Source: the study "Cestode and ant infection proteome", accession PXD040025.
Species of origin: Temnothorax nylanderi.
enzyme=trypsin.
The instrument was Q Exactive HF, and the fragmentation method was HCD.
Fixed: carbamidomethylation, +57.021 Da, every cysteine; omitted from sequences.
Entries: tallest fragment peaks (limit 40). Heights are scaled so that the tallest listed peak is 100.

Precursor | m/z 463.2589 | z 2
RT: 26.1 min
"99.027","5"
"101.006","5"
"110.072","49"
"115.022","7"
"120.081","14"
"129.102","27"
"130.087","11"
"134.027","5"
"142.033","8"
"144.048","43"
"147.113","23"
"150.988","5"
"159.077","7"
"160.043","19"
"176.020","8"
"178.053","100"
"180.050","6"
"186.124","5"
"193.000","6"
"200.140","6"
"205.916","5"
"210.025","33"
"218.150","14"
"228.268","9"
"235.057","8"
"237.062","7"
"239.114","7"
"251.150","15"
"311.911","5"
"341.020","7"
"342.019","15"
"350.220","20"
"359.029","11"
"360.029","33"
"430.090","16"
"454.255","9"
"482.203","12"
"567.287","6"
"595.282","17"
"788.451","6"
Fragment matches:
y1 147.113
y2 218.150
y7 788.451
b2 239.114
b4 482.203
b5 595.282
y1-H2O 129.102
y1-NH3 130.087
y2-H2O 200.140
a5 567.287
parent-H2O²⁺ 454.255
immonium H 110.072
Leading candidate: HTENLLAK, 99%
Elemental formula: C40H68N12O13; Monoisotopic mass: 924.5029 Da; Matched intensity: 30%; Cleavages seen: 6 of 7; Precursor neutral mass: 924.503 Da